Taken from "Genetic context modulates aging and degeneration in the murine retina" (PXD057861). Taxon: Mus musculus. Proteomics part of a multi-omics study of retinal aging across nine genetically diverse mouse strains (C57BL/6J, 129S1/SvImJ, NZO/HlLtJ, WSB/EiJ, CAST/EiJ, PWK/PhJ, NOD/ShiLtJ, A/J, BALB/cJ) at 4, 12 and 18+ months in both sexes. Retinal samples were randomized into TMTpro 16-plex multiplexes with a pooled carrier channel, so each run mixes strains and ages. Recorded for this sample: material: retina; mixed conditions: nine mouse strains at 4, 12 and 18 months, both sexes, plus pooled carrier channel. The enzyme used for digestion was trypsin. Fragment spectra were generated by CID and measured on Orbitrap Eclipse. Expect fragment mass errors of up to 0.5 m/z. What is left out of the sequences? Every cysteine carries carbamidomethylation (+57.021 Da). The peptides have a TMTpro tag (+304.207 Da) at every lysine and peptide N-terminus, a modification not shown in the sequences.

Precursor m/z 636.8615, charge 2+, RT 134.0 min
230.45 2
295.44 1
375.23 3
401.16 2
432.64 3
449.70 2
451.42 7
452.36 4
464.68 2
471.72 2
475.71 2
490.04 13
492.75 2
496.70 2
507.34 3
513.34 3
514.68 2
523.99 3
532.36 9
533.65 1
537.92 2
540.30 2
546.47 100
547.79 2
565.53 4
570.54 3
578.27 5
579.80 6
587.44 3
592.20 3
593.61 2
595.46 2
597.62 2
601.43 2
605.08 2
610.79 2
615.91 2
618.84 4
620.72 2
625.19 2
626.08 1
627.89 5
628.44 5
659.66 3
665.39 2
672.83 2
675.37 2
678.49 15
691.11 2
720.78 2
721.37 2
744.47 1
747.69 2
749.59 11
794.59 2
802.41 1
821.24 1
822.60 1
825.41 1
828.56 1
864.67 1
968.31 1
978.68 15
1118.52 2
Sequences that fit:
1. FLLADNLY	0.99
Theoretical neutral mass: 1271.7086 Da
Cleavages seen: 4 of 7
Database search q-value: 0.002
Source protein: Prefoldin subunit 3 (Vbp1, P61759)
Termini: one end was not made by the enzyme
Residues the ladder does not order: F1-L2, D5-N6, L7-Y8
Ion assignments: y4-NH3 507.34 | b2 565.53 | y5-NH3 578.27 | y5 595.46 | precursor-H2O++ 627.89 | b3 678.49 | b4 749.59 | b6 978.68